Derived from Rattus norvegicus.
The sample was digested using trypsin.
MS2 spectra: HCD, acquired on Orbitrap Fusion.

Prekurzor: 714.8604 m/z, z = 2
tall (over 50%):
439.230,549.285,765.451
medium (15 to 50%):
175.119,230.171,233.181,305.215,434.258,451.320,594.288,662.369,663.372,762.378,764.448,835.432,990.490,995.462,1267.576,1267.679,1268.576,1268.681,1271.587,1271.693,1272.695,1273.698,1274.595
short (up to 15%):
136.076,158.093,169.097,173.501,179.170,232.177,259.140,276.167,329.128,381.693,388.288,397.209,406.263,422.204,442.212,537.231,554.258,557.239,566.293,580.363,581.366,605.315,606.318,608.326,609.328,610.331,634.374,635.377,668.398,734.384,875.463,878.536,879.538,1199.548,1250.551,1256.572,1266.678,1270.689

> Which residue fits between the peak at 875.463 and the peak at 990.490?
The spacing of 115.027 matches aspartate (D), whose residue mass is 115.027.

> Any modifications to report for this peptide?
Yes, specifically a TMTpro tag on the N-terminus and carbamidomethylation on C2.

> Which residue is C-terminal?
R (arginine).

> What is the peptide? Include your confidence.
[TMTpro]-EC[Carbamidomethyl]PAIDYTR
Probability correct: 99%

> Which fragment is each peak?
175.119 y1, 276.167 y2, 439.230 y3, 554.258 y4, 835.432 y7, 995.462 y8, 434.258 b1, 594.288 b2, 762.378 b4, 875.463 b5, 990.490 b6, 158.093 y1-NH3, 259.140 y2-NH3, 422.204 y3-NH3, 537.231 y4-NH3, 406.263 a1, 566.293 a2, 734.384 a4, 329.128 internal-C[Carbamidomethyl]PA, 397.209 internal-PAID, 442.212 internal-C[Carbamidomethyl]PAI, 136.076 Imm-Y, 305.215 whole tag

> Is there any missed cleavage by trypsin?
Missed cleavages: none.